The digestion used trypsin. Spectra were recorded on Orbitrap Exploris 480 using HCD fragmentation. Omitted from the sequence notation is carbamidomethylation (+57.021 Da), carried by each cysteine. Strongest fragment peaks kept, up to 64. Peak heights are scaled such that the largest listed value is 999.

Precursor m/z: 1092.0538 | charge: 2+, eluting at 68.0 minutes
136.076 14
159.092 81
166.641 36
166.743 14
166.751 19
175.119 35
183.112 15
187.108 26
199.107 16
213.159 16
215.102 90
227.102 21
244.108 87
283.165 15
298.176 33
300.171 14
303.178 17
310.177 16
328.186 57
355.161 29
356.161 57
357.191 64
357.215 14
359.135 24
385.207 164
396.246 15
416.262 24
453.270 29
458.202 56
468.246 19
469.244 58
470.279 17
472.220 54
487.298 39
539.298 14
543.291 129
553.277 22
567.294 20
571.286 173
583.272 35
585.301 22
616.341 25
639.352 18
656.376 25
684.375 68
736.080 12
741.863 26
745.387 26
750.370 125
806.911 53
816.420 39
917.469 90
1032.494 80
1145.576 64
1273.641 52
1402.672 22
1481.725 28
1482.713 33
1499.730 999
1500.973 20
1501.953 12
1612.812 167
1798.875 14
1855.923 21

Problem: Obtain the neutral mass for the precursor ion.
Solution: Result 2182.093 Da; calc: (m/z − 1.00728) × 2.

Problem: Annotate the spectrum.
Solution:
  175.119 y1
  303.178 y2
  416.262 y3
  487.298 y4
  616.341 y5
  745.387 y6
  816.420 y7
  917.469 y8
  1032.494 y9
  1145.576 y10
  1273.641 y11
  1402.672 y12
  1499.730 y13
  750.370 y13^2
  1612.812 y14
  806.911 y14^2
  1855.923 y16
  215.102 b2
  328.186 b3
  385.207 b4
  571.286 b5
  684.375 b6
  1481.725 y13-H2O
  1482.713 y13-NH3
  741.863 y13-NH3^2
  310.177 b3-H2O
  553.277 b5-H2O
  187.108 a2
  357.215 a4
  543.291 a5
  656.376 a6
  199.107 internal-PE-CO
  213.159 internal-VI
  227.102 internal-PE
  244.108 internal-GW
  300.171 internal-WL
  355.161 internal-PEQ
  357.191 internal-IGW
  468.246 internal-LPEQ
  470.279 internal-IGWL
  583.272 internal-PEQLD
  159.092 imm. W

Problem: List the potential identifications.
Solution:
1) DVIGWLPEQLDTAEEALQR (prob. 99%)